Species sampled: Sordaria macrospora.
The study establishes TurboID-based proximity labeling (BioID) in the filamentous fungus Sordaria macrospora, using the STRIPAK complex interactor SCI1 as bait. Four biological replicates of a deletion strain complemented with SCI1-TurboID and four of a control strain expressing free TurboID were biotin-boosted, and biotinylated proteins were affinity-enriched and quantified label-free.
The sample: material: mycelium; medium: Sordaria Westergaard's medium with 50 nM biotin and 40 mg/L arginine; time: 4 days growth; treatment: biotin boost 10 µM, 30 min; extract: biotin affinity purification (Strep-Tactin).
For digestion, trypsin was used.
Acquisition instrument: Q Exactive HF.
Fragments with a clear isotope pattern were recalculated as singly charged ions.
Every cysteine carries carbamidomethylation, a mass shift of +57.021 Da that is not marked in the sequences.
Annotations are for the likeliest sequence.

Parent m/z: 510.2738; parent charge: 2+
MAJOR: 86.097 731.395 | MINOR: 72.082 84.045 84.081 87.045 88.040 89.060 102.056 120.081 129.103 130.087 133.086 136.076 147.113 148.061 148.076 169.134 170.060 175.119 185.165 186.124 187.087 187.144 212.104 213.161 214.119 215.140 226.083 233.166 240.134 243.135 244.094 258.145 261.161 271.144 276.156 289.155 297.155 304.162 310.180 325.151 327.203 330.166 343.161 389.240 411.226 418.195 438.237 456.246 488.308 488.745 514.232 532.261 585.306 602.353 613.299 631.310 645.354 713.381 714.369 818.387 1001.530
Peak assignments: [(147.113, "y1 +K"), (276.156, "y2 +E"), (389.240, "y3 +L"), (488.308, "y4 +V"), (602.353, "y5 +N"), (731.395, "y6 +E"), (289.155, "b2 +(fo)-FL"), (418.195, "b3 +E"), (631.310, "b5 +NV"), (129.103, "y1-H2O"), (130.087, "y1-NH3"), (258.145, "y2-H2O"), (713.381, "y6-H2O"), (714.369, "y6-NH3"), (271.144, "b2-H2O"), (514.232, "b4-H2O"), (613.299, "b5-H2O"), (148.076, "a1"), (261.161, "a2"), (185.165, "int VL-CO"), (186.124, "int NV-CO"), (213.161, "int VL"), (214.119, "int NV"), (215.140, "int LE-CO"), (226.083, "int EN-H2O"), (243.135, "int LE"), (244.094, "int EN"), (325.151, "int ENV-H2O"), (327.203, "int NVL"), (343.161, "int ENV"), (456.246, "int LENV"), (72.082, "immonium V"), (84.045, "immonium E-H2O"), (84.081, "immonium K-NH3"), (86.097, "immonium L/I"), (102.056, "immonium E"), (120.081, "immonium F")]
Sequence: (fo)-FLENVLEK
Match confidence: 50%